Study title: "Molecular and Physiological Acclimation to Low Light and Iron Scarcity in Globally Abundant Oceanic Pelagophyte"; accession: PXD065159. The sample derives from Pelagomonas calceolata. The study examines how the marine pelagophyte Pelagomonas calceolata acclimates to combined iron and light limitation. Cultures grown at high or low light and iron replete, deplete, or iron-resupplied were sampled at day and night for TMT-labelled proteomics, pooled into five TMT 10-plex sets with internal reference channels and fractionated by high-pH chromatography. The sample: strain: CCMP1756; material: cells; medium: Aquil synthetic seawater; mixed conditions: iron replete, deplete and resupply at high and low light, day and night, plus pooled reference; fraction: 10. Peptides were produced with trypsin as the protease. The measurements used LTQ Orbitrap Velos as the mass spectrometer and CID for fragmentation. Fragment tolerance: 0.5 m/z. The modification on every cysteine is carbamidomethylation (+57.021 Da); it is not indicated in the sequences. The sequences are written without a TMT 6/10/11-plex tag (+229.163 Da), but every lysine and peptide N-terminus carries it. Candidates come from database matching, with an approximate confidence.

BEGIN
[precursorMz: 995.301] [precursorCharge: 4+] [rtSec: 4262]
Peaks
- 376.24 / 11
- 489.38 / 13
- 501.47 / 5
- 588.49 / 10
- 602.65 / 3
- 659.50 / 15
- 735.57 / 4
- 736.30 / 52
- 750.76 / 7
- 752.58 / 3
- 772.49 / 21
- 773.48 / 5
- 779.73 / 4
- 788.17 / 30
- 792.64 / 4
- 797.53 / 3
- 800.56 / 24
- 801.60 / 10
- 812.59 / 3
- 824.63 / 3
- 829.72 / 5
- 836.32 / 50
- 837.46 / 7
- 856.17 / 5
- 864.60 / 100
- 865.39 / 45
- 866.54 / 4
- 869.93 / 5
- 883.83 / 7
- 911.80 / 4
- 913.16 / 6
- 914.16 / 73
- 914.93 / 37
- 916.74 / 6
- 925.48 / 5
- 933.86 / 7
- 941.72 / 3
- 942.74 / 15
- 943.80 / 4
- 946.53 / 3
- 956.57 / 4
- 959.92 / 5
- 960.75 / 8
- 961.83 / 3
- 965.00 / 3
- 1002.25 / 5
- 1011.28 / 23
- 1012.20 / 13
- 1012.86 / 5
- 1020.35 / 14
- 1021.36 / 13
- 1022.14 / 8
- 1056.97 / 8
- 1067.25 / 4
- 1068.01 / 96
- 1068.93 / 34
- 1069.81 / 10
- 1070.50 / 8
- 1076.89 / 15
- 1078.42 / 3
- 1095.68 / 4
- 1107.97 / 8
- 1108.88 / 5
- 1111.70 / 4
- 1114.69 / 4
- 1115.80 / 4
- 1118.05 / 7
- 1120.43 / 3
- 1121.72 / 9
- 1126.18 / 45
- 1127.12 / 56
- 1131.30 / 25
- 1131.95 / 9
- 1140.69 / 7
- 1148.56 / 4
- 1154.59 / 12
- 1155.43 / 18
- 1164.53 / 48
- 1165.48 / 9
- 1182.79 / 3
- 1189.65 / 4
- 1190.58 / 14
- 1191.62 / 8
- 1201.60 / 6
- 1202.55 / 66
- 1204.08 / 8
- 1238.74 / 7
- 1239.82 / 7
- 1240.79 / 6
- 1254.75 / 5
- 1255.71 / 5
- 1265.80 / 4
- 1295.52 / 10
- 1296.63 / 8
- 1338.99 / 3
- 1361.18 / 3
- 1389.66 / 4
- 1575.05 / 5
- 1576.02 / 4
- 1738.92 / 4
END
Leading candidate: ATVTGIGLGDGSMNAYEATLVGAEPEKDIAVLK
Posterior probability: 99%
Modified residues: only the fixed ones
Formula: C167[13C]12H296N39[15N]3O56S
Monoisotopic mass: 3977.1640 Da
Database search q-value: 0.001
Protein: PDZ domain-containing protein (PCAL00307_LOCUS19572, A0A7S4A587)
Position in protein: 170-202
Observed mass: 3977.175 Da
Peak annotations:
ion	m/z
y12^2+	864.60
y13^2+	914.16
y18^2+	1202.55
y9^2+	736.30
y11^2+	836.32
b21^2+	1126.18
b15^2+	788.17
y10^2+	800.56
b19-H2O^2+	1011.28
b6 or y5	772.49
b20^2+	1076.89
y4	659.50
b8	942.74
b23^2+	1190.58
b19^2+	1020.35
y2	489.38
b22^2+	1154.59
y1	376.24
y3	588.49
y20^2+	1295.52
b18-H2O^2+	960.75
y16^2+	1056.97
b3	501.47
b24^2+	1254.75
b10	1114.69
b13	1389.66
b8 isotope	943.80